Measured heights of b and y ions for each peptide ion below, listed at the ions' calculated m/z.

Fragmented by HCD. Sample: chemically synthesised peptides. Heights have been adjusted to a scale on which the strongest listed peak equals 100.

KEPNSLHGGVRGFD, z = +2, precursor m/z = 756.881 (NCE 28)
258.145 3 b(2)
422.707 1 y(8)++
494.236 1 y(4)
522.765 1 y(10)++
579.786 2 y(11)++
588.318 2 b(11)++
628.313 100 y(12)++
650.326 2 y(6)
669.357 3 b(6)
690.363 6 b(13)++
692.834 10 y(13)++
707.347 12 y(7)
806.416 3 b(7)
844.406 14 y(8)
957.490 3 y(9)
1044.522 3 y(10)
1158.565 1 y(11)
1255.618 13 y(12)
1384.660 1 y(13)

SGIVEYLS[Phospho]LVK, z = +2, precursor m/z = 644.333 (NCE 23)
145.061 3 b(2)
147.113 21 y(1)
246.181 7 y(2)
258.145 77 b(3)
357.213 40 b(4)
359.265 3 y(3)
486.256 22 b(5)
515.765 20 y(8)++
526.264 26 y(4)
572.307 16 y(9)++
639.348 13 y(5)
649.319 11 b(6)
762.403 11 b(7)
802.411 50 y(6)
931.454 80 y(7)
1030.522 100 y(8)
1141.554 10 b(10)

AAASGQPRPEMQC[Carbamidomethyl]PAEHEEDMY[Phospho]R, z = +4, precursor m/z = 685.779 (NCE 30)
143.081 40 b(2)
175.119 3 y(1)
214.119 10 b(3)
301.151 5 b(4)
486.231 2 b(6)
530.184 16 y(7)++
549.189 8 y(3)
594.705 5 y(8)++
664.216 5 y(4)
678.750 16 y(10)++
752.295 45 y(17)+++
758.765 6 y(11)++
793.259 7 y(5)
794.982 5 y(18)+++
813.989 34 y(19)+++
842.999 71 y(20)+++
866.678 100 y(21)+++
888.315 3 y(13)++
890.357 15 y(22)+++
922.301 11 y(6)
1001.362 3 y(15)++
1059.360 9 y(7)
1356.493 4 y(10)

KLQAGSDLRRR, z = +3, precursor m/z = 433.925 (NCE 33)
175.119 78 y(1)
242.186 6 b(2)
300.706 100 y(4)++
370.245 8 b(3)
430.246 10 y(7)++
465.765 31 y(8)++
529.794 97 y(9)++
586.336 84 y(10)++
700.362 14 b(7)

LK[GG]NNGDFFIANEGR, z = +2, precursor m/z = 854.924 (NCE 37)
175.119 18 y(1)
232.140 44 y(2)
356.229 12 b(2)
361.183 11 y(3)
470.272 11 b(3)
475.226 23 y(4)
546.263 71 y(5)
659.347 45 y(6)
806.416 42 y(7)
953.484 100 y(8)
1050.500 3 b(8)
1068.511 24 y(9)
1125.532 47 y(10)
1239.575 42 y(11)
1353.618 85 y(12)

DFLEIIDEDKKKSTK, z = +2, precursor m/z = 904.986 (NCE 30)
147.113 7 y(1)
248.160 10 y(2)
263.103 65 b(2)
335.193 29 y(3)
376.187 55 b(3)
463.287 20 y(4)
505.229 100 b(4)
591.382 13 y(5)
596.333 7 y(10)++
618.313 34 b(5)
652.875 24 y(11)++
717.396 22 y(12)++
719.477 22 y(6)
731.397 7 b(6)
737.893 5 b(12)++
773.938 31 y(13)++
781.409 5 b(13)++
831.933 17 b(14)++
834.504 13 y(7)
846.424 5 b(7)
847.472 14 y(14)++
963.547 24 y(8)
1078.574 54 y(9)
1191.658 63 y(10)
1304.742 24 y(11)
1346.684 7 b(11)
1433.785 8 y(12)
1474.779 4 b(12)

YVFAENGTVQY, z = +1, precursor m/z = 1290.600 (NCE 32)
182.081 4 y(1)
263.139 100 b(2)
310.140 29 y(2)
409.208 6 y(3)
410.207 73 b(3)
481.245 40 b(4)
610.287 30 b(5)
724.330 10 b(6)
781.352 10 b(7)
882.399 7 b(8)

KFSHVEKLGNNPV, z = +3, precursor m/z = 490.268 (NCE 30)
215.139 100 y(2)
250.634 1 b(4)++
276.171 2 b(2)
329.182 2 y(3)
364.690 2 b(6)++
485.279 3 b(8)++
500.262 10 b(4)
513.790 2 b(9)++
570.812 24 b(10)++
597.317 9 y(11)++
599.330 5 b(5)
627.833 37 b(11)++
670.852 3 y(12)++
728.373 5 b(6)
741.425 1 y(7)
870.468 3 y(8)
969.536 1 y(9)

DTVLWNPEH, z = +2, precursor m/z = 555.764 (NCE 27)
156.077 30 y(1)
217.082 33 b(2)
285.119 4 y(2)
316.150 54 b(3)
341.651 3 y(5)++
382.172 78 y(3)
398.193 8 y(6)++
429.234 22 b(4)
447.727 8 y(7)++
496.215 44 y(4)
498.251 2 y(8)++
615.314 5 b(5)
682.294 100 y(5)
795.378 80 y(6)
894.447 20 y(7)

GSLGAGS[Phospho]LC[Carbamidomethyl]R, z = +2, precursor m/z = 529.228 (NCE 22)
145.061 3 b(2)
175.119 8 y(1)
258.145 7 b(3)
315.166 16 b(4)
335.150 8 y(2)
372.149 1 y(6)++
386.203 17 b(5)
400.660 11 y(7)++
448.234 5 y(3)
457.202 63 y(8)++
500.718 7 y(9)++
615.232 7 y(4)
672.253 43 y(5)
743.291 27 y(6)
800.312 100 y(7)
913.396 4 y(8)

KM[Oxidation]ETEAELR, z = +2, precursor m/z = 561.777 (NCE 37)
175.119 36 y(1)
276.138 5 b(2)
288.203 69 y(2)
417.246 6 y(3)
488.283 30 y(4)
617.325 21 y(5)
718.373 56 y(6)
835.350 3 b(7)
847.416 100 y(7)
994.451 25 y(8)